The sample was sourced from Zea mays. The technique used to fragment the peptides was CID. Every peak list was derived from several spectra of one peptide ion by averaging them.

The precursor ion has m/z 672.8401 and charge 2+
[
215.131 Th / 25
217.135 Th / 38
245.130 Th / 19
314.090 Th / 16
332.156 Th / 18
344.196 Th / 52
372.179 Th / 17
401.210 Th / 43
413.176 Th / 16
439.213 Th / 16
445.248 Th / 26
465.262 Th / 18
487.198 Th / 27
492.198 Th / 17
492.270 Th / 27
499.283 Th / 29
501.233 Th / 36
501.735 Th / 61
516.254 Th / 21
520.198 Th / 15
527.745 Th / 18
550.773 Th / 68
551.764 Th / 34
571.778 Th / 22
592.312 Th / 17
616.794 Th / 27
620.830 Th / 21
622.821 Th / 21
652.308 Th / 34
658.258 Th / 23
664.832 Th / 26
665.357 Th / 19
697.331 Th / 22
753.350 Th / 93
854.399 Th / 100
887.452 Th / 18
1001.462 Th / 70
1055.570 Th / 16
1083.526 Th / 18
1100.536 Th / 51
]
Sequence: LMVFTTNHPER [99%]
Formula: C59H93N17O17S; Backbone bonds with an ion: 6 of 10; Stretches of unproven order: L1-M2, N7-H8, P9-R11
Assignments:
854.399,y7
753.350,y6
1001.462,y8
550.773,y9^2
344.196,b3
1100.536,y9
401.210,y3
217.135,a2
501.233,y8^2
652.308,y5
245.130,b2
1083.526,y9-NH3
592.312,b5